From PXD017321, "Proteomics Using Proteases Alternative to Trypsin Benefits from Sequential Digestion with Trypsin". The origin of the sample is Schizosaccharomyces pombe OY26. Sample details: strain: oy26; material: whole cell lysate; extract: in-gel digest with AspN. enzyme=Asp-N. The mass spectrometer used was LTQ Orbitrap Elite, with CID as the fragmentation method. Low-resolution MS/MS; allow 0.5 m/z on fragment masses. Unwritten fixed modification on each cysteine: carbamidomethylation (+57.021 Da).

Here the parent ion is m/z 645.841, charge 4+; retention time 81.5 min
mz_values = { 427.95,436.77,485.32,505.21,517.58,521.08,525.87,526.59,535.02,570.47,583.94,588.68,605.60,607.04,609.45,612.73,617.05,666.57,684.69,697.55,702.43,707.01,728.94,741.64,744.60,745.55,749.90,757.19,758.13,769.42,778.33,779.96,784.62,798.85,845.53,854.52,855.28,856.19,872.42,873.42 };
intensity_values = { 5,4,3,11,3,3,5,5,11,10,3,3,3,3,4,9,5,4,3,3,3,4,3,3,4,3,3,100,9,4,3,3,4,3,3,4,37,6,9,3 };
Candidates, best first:
1) DAKSQLTQPVPFAKACGSGKTLLY	90%
Intensity explained: 59%
Bonds covered: 2 of 23
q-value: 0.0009
Organism: Schizosaccharomyces pombe
Observed mass: 2579.335 Da
Assignments: y14^3 = 505.21 | b10^2 = 535.02 | y16^3 = 570.47 | y14^2 = 757.19 | y16^2 = 855.28 | b8 = 872.42 | b8+i = 873.42